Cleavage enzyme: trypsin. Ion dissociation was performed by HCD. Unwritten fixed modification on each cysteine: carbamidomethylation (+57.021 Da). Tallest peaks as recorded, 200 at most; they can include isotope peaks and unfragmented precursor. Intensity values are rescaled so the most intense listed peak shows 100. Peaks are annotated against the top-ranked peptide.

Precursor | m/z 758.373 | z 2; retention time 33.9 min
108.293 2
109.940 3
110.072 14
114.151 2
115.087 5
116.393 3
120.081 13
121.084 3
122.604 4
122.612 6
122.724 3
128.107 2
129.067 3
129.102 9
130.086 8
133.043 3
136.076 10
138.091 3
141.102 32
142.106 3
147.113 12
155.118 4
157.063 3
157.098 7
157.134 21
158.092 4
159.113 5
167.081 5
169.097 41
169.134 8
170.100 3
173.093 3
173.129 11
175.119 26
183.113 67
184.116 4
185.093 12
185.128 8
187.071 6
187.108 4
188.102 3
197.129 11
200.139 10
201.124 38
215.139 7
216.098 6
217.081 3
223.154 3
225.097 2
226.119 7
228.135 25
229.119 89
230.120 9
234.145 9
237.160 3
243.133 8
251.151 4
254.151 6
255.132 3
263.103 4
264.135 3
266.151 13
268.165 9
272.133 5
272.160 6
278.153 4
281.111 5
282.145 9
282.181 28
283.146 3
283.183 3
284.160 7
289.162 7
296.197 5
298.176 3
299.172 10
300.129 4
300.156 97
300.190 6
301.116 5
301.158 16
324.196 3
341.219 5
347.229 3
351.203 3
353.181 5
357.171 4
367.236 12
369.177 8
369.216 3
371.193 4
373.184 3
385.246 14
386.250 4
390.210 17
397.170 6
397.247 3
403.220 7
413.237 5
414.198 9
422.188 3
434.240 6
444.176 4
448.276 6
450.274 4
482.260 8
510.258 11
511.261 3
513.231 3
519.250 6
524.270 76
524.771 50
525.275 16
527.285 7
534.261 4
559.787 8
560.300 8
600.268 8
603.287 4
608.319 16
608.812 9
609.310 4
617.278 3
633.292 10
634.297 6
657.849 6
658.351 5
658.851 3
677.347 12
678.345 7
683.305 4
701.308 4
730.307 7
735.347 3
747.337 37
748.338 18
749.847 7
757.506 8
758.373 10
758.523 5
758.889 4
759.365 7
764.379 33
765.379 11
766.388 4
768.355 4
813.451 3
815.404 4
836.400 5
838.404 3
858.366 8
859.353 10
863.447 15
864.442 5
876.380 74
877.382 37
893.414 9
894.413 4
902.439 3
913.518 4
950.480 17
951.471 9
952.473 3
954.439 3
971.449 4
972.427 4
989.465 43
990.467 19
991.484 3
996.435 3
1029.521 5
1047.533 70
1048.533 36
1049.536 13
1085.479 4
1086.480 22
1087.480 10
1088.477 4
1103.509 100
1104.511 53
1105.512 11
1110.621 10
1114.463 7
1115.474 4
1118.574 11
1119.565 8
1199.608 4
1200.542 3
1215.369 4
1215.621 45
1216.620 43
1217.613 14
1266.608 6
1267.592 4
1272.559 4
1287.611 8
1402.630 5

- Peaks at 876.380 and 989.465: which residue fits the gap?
  Gap: 113.085 | Match: leucine or isoleucine (L/I) | Residue mass: 113.084

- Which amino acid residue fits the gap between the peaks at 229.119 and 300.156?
  Peak-to-peak difference 71.037; matches alanine (A), residue mass 71.037.

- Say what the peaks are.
  y1 175.119, y2 289.162, y3 390.210, y4 519.250, y5 633.292, y6 747.337, y7 876.380, y8 989.465, y9 1103.509, b2 229.119, b3 300.156, b4 413.237, b5 527.285, y1-NH3 158.092, y2-NH3 272.133, y3-NH3 373.184, y6-NH3 730.307, y7-H2O 858.366, y7-NH3 859.353, y8-H2O 971.449, y9-NH3 1086.480, b3-H2O 282.145, b5-NH3 510.258, a2 201.124, a3 272.160, a4 385.246, precursor²⁺ 758.373, int AI-CO 157.134, int AI 185.128, int DA 187.071, int TN-CO 188.102, int IN-CO 200.139, int LE-CO 215.139, int TN 216.098, int IN 228.135, int LE 243.133, int AIN 299.172, int INL 341.219, int DAIN 414.198, b2 isotope 230.120, b3-H2O isotope 283.146, b3 isotope 301.158, a4 isotope 386.250, b5-NH3 isotope 511.261, y5 isotope 634.297, y6 isotope 748.338, y7 isotope 877.382, y8 isotope 990.467, y9-NH3 isotope 1087.480, y9-NH3 2nd isotope 1088.477, y9 isotope 1104.511, y9 2nd isotope 1105.512

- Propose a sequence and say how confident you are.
  LDAINLENNETNR (prob. 0.99)